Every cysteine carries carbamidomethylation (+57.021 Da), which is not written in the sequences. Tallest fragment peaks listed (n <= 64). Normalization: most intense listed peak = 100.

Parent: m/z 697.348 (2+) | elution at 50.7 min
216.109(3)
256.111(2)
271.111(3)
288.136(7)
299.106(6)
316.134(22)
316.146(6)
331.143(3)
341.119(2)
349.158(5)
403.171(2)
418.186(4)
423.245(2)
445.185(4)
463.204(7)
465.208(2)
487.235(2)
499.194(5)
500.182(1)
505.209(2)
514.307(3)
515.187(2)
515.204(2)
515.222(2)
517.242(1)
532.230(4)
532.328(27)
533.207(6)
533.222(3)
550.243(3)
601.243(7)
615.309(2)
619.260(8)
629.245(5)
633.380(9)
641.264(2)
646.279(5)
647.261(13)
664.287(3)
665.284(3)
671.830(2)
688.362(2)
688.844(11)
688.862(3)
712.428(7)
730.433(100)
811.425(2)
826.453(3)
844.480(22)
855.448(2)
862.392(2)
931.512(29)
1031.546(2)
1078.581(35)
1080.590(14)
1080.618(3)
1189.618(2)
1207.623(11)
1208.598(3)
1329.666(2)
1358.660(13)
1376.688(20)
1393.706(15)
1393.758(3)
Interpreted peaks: 532.328 = y4; 633.380 = y5; 730.433 = y6; 844.480 = y7; 931.512 = y8; 1078.581 = y9; 1207.623 = y10; 316.134 = b2; 463.204 = b3; 664.287 = b5; 862.392 = b7; 712.428 = y6-H2O; 1189.618 = y10-H2O; 532.230 = b4-H2O; 647.261 = b5-NH3; 288.136 = a2; 688.844 = precursor-NH3^2; 1393.706 = precursor; 331.143 = int. FSN-H2O; 349.158 = int. FSN
Call: WEFSNPTPFIR
Assignment confidence: 99%
Not ruled out: -
Modifications: none; Molecular formula: C67H92N16O17; Bonds covered: 7 of 10; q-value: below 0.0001; Residues the ladder does not order: P8-R11

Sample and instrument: This one is from Arabidopsis thaliana. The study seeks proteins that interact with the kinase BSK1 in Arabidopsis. Sample conditions: material: seedlings; time: 10 days; extract: anti-GFP immunoprecipitation. Digested with trypsin. Data were collected with CID fragmentation on timsTOF Pro.